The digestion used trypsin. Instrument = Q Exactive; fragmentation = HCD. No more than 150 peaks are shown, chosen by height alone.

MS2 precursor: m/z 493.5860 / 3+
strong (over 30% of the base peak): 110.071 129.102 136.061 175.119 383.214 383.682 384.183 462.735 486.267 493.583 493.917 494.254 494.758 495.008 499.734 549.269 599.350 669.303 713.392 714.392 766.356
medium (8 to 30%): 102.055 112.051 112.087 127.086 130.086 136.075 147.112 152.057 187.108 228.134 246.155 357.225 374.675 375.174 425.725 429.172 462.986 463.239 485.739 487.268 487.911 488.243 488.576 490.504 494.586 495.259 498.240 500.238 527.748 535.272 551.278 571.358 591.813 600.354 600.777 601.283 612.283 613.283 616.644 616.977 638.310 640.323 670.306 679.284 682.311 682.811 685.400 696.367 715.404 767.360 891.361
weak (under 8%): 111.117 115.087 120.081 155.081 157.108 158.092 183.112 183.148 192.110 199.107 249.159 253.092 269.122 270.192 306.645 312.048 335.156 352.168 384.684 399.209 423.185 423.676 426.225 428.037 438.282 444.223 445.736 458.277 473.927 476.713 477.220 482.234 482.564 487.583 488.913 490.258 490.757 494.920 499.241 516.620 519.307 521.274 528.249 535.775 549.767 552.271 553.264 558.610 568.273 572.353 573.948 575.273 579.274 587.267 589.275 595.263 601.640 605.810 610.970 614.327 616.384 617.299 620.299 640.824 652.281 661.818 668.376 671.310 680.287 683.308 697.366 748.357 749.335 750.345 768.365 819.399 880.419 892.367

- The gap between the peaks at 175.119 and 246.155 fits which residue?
  Difference 71.036, in line with alanine (A) (residue mass 71.037).

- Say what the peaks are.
  175.119 y1 +R, 246.155 y2 +A, 383.214 y3 +H, 192.110 y3^2, 498.240 y4 +D, 612.283 y5 +N, 306.645 y5^2, 669.303 y6 +G, 335.156 y6^2, 766.356 y7 +P, 383.682 y7^2, 661.818 y12^2, 357.225 b3 +RSL, 486.267 b4 +E, 599.350 b5 +L, 713.392 b6 +N, 617.299 b11^2, 157.108 y1-H2O, 158.092 y1-NH3, 595.263 y5-NH3, 652.281 y6-NH3, 749.335 y7-NH3, 374.675 y7-H2O^2, 696.367 b6-NH3, 425.725 b8-NH3^2, 571.358 a5, 685.400 a6, 487.583 p-H2O^3, 487.911 p-NH3^3, 493.583 p^3, 127.086 PG-CO internal, 155.081 PG internal, 228.134 LN internal, 253.092 DH internal, 269.122 NPG internal, 102.055 E immonium, 110.071 H immonium, 112.087 R-NH3 immonium, 375.174 y7-H2O^2 isotope, 384.183 y7^2 isotope, 384.684 y7^2 2nd isotope, 426.225 b8-NH3^2 isotope, 487.268 b4 isotope, 488.243 p-NH3^3 isotope, 488.576 p-NH3^3 2nd isotope, 488.913 p-NH3^3 3rd isotope, 493.917 p^3 isotope, 494.254 p^3 2nd isotope, 494.586 p^3 3rd isotope, 499.241 y4 isotope, 600.354 b5 isotope, 613.283 y5 isotope, 670.306 y6 isotope, 671.310 y6 2nd isotope, 697.366 b6-NH3 isotope, 714.392 b6 isotope, 750.345 y7-NH3 isotope, 767.360 y7 isotope, 768.365 y7 2nd isotope

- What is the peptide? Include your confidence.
  RSLELNPGNDHAR
Probability: 0.99